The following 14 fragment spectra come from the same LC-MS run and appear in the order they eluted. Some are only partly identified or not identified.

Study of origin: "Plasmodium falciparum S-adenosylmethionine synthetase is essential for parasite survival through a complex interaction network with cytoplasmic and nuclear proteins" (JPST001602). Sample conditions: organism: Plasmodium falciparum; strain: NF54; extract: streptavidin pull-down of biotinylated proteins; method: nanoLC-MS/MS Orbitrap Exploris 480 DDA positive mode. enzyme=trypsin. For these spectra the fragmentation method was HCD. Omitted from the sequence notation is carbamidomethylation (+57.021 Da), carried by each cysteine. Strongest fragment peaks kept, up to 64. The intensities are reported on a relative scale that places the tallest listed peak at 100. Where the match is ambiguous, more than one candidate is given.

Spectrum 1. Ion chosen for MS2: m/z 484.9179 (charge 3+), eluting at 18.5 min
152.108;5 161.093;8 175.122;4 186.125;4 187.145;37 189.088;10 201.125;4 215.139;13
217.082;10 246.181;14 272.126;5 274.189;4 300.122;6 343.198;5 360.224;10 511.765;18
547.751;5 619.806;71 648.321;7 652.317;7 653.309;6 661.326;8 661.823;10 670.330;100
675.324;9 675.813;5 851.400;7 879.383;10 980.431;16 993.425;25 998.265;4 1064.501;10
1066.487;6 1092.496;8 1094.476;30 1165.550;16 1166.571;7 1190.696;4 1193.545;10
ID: ITSEFRETENVK [strong]
Mass error: +4.3 ppm
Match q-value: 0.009
Marked peaks: 670.330 is y11^2 | 619.806 is y10^2 | 187.145 is a2 | 511.765 is y8^2 | 246.181 is y2 | 215.139 is b2 | 189.088 is int. TS | 360.224 is y3 | 661.823 is y11-NH3^2 | 217.082 is int. SE | 161.093 is int. TS-CO | 661.326 is y11-H2O^2 | 343.198 is y3-NH3

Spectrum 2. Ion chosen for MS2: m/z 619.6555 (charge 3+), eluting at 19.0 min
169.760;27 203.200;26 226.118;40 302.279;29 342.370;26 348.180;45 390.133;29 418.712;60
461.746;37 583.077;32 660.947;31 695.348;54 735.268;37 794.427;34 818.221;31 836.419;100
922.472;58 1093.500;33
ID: SRPEPQVQVPEGDYKK [strong]
Mass error: +1.0 ppm
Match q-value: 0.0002
Marked peaks: 836.419 is y7 | 418.712 is y7^2 | 922.472 is b8 | 695.348 is b6 | 348.180 is b6^2 | 226.118 is int. PQ | 461.746 is b8^2 | 794.427 is b7

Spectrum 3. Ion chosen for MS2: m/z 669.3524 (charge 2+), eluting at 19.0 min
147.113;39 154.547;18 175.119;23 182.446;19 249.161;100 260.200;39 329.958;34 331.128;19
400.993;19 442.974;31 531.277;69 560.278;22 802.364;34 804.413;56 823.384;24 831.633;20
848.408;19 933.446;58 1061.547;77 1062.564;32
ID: YIKESVENDIK [strong]
Mass error: +2.1 ppm
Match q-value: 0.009
Marked peaks: 249.161 is a2 | 1061.547 is y9 | 531.277 is y9^2 | 933.446 is y8 | 804.413 is y7 | 260.200 is y2 | 147.113 is y1

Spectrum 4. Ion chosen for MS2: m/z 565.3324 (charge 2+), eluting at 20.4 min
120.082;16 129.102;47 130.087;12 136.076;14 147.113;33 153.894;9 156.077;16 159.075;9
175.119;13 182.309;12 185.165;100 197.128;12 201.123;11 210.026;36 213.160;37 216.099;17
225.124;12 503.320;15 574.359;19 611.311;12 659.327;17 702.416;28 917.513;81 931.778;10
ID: VLSQQAASVVK [strong]
Mass error: -0.0 ppm
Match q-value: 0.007
Marked peaks: 185.165 is a2 | 917.513 is y9 | 129.102 is y1-H2O | 213.160 is b2 | 147.113 is y1 | 702.416 is y7 | 574.359 is y6 | 216.099 is int. SQ | 503.320 is y5 | 130.087 is y1-NH3 | 201.123 is int. LS

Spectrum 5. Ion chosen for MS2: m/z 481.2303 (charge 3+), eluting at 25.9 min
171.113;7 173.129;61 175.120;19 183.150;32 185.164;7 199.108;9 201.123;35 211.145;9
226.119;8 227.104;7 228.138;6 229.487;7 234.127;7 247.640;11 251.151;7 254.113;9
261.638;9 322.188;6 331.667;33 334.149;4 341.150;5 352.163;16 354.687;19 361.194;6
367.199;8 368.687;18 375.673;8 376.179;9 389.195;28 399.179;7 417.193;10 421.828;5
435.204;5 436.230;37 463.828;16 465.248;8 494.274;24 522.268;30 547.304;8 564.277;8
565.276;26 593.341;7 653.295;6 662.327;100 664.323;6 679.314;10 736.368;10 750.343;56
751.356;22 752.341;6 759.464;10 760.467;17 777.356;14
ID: unidentified

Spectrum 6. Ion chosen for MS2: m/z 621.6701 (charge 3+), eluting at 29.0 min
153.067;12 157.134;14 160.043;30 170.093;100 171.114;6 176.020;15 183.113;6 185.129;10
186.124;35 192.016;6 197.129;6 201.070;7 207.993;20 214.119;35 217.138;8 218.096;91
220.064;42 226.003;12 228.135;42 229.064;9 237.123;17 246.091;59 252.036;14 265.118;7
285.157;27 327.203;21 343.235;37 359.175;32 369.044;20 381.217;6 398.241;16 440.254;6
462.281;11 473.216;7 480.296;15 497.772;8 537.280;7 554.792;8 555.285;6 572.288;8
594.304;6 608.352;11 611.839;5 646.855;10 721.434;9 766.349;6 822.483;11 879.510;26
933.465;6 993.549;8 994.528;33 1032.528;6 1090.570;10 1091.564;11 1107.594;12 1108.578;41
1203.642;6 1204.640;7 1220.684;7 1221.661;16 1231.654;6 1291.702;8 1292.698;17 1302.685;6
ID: unassigned

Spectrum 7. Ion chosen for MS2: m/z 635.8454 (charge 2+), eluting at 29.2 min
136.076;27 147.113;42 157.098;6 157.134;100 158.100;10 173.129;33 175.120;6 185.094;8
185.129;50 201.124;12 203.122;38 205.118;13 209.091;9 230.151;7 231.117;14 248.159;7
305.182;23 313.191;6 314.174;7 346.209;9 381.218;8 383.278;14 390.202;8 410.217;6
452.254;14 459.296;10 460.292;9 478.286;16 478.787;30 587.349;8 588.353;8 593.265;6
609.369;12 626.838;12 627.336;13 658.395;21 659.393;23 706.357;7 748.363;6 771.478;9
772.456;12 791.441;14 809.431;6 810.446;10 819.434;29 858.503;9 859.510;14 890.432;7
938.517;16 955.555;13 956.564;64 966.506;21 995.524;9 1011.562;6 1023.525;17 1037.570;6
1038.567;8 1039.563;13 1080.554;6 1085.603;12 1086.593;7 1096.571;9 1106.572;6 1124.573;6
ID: ASYRDLLFGTK [very strong]
Mass error: +3.5 ppm
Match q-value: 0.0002
Marked peaks: 147.113 is y1 | 819.434 is b7 | 136.076 is imm(Y) | 305.182 is y3 | 966.506 is b8 | 1023.525 is b9 | 452.254 is y4 | 791.441 is a7 | 627.336 is precursor-NH3^2 | 626.838 is precursor-H2O^2 | 1096.571 is a10 | 995.524 is a9 | 230.151 is y2-H2O | 248.159 is y2 | 706.357 is b6 | 1106.572 is b10-H2O | 1124.573 is b10 | 593.265 is b5 | 410.217 is b7^2

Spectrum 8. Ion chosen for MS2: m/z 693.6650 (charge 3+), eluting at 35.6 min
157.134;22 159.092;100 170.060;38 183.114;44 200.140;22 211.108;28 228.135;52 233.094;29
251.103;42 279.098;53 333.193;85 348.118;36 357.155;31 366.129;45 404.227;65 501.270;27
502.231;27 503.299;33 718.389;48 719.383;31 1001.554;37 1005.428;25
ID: not identified

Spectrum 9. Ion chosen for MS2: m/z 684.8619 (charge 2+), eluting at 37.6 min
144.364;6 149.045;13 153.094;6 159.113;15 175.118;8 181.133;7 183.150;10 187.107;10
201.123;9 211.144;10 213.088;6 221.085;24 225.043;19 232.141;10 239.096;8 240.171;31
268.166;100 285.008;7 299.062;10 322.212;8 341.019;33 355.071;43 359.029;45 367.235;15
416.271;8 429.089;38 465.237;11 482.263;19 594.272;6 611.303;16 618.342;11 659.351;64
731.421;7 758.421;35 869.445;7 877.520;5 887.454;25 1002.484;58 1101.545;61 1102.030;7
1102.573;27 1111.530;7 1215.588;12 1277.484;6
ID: unassigned

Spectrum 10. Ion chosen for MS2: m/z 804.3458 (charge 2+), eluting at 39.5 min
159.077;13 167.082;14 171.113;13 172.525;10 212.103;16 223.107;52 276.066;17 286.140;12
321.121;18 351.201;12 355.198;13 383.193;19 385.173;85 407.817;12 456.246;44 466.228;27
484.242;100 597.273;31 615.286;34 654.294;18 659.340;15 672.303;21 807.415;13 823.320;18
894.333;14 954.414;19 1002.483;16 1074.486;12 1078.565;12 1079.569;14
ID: DCSAQNFAFSGSLFG [weak]
Marked peaks: 223.107 is y2 | 276.066 is b2 | 894.333 is b8

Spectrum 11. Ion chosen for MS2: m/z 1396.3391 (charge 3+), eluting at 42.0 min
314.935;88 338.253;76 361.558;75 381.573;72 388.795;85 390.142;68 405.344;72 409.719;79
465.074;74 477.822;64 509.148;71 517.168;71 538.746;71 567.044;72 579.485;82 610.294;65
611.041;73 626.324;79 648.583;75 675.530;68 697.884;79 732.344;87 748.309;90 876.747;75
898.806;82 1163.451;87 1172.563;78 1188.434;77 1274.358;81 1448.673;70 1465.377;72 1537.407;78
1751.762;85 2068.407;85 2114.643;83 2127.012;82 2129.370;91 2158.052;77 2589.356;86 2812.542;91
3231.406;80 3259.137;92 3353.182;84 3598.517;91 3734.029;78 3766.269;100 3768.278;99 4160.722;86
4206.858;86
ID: unassigned

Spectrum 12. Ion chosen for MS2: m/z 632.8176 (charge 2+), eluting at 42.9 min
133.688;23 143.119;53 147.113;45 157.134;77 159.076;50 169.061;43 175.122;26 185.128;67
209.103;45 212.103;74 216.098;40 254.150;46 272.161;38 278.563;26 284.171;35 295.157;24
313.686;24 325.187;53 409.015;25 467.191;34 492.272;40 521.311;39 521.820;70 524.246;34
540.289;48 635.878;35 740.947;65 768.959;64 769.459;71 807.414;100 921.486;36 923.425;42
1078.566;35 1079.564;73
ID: no reliable match

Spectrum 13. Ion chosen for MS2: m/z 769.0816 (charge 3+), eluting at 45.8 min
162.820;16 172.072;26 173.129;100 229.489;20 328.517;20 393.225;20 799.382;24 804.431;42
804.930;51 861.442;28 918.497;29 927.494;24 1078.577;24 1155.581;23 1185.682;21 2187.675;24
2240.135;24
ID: SLGNVINPLEIIDKYGADAFR [strong]
Mass error: +5.0 ppm
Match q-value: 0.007
Marked peaks: 173.129 is a2 | 804.930 is y14^2 iso1 | 804.431 is y14^2 | 861.442 is y15^2 | 172.072 is int. GN | 799.382 is y7 | 1155.581 is y10 | 393.225 is y3

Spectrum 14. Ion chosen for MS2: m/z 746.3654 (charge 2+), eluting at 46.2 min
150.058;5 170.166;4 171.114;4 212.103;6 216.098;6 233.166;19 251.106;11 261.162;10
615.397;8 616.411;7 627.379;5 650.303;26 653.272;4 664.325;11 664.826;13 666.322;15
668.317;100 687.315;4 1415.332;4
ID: FLEYSFNLLNTM [moderate]
Marked peaks: 233.166 is a2 | 251.106 is y2 | 261.162 is b2 | 150.058 is y1